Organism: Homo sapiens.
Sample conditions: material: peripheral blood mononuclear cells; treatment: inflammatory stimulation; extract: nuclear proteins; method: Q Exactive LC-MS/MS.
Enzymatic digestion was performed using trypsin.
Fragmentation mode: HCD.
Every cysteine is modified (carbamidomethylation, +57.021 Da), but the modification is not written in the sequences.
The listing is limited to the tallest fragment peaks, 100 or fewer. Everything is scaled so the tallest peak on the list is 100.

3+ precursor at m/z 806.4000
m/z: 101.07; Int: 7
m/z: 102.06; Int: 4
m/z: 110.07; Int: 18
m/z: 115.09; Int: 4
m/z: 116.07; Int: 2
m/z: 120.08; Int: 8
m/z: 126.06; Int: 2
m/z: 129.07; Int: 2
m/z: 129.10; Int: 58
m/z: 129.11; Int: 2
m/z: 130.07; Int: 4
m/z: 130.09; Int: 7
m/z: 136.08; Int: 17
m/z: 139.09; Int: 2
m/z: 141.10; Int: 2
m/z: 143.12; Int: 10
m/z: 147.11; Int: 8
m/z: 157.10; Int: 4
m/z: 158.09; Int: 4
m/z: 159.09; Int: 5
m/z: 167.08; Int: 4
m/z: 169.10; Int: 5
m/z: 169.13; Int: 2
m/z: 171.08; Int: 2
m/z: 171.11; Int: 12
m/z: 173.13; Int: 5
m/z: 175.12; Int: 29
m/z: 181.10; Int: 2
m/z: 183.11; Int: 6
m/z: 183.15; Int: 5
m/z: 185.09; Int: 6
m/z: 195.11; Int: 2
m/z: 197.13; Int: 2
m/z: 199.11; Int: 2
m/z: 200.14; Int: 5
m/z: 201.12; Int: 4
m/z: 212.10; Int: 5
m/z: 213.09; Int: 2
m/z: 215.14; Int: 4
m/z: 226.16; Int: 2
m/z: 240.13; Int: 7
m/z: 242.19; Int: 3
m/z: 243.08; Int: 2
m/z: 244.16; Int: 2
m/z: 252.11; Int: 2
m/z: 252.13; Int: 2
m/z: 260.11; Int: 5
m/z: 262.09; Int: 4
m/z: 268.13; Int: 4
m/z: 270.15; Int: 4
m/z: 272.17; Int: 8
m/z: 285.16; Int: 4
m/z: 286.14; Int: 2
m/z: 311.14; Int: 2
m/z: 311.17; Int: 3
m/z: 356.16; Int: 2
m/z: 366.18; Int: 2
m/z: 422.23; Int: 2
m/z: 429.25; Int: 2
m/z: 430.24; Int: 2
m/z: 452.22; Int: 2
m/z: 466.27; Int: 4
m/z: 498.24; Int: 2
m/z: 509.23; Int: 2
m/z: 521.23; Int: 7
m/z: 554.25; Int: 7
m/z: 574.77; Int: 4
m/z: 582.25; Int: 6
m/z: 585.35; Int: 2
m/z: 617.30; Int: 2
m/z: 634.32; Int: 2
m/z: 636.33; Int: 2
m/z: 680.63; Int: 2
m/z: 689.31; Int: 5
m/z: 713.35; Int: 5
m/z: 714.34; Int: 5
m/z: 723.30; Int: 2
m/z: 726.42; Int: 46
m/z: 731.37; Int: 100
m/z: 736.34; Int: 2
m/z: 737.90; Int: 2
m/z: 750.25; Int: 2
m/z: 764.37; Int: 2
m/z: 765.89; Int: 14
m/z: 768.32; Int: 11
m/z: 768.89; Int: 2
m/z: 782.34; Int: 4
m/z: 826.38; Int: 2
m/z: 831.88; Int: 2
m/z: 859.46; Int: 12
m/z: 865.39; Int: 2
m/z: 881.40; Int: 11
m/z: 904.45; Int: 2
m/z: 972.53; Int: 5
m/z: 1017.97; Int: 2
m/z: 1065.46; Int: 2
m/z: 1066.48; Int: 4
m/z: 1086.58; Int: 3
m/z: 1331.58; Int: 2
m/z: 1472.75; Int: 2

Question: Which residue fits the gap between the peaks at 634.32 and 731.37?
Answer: The gap equals 97.05 and corresponds to proline (P), which has a residue mass of 97.05.

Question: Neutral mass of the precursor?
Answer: 2416.178 Da. Working: subtract the proton mass 1.00728 from the m/z, then multiply by 3.

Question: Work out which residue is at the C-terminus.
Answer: R = arginine.

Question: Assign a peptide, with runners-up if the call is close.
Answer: VCANHWITTTM[Oxidation]NLKPLSGSDR
Reliability: highly likely

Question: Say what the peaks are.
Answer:
175.12  y1+
521.23  y5+
634.32  y6+
731.37  y7+
366.18  y7++
859.46  y8+
430.24  y8++
972.53  y9+
1086.58  y10+
768.89  y14++
260.11  b2+
582.25  b5+
768.32  b6+
881.40  b7+
1331.58  b11+
158.09  y1-NH3+
252.11  y5-H2O++
617.30  y6-NH3+
713.35  y7-H2O+
714.34  y7-NH3+
1066.48  b9-NH3+
554.25  a5+
110.07  H immonium
129.11  R immonium
159.09  W immonium

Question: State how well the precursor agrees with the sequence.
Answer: Error +6.4 ppm vs. calculated m/z 806.3949.

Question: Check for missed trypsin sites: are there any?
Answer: Missed cleavages: none.